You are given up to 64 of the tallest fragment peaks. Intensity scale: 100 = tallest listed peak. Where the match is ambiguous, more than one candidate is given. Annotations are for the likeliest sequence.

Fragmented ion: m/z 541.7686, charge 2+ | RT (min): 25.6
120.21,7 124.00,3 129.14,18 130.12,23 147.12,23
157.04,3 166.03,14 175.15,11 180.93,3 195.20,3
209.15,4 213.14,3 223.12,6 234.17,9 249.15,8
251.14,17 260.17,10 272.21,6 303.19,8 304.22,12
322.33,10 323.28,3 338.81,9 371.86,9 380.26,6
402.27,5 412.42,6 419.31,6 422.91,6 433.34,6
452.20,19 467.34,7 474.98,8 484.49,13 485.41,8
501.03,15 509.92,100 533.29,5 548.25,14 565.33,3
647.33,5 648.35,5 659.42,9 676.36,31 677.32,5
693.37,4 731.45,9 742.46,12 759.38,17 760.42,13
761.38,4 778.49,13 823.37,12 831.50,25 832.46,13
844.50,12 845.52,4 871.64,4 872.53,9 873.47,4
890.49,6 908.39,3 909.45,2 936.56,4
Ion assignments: 147.12 y1, 260.17 y2, 484.49 y7(2+), 272.21 b2, 419.31 b3, 548.25 b4, 676.36 b5, 338.81 b5(2+), 823.37 b6, 936.56 b7, 129.14 y1-H2O, 130.12 y1-NH3, 647.33 y5-NH3, 402.27 b3-NH3, 908.39 a7, 120.21 F immonium, 677.32 b5 13C
Best candidate: DRFEQM[Oxidation]LK
Certainty: confident, 99%
Competing matches: none
PTMs: oxidation on M6
Explained intensity: 29%
Bond coverage: 7 of 7
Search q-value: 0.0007
Protein match: Fatty acid synthase (MSMEI_4637, I7GCU8)
Species: Mycolicibacterium smegmatis
Neutral mass: 1081.523 Da
Order not shown by the fragments: none

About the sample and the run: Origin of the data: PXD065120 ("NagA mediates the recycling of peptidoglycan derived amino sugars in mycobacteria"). Sample: Mycolicibacterium smegmatis. Sample details: material: whole cells; medium: Middlebrook 7H9; time: mid-exponential phase (OD600 0.8); genotype: wild type. The peptides come from proteins digested with trypsin. Mass spectrometer used: Orbitrap Fusion. Expect fragment mass errors of up to 0.5 m/z.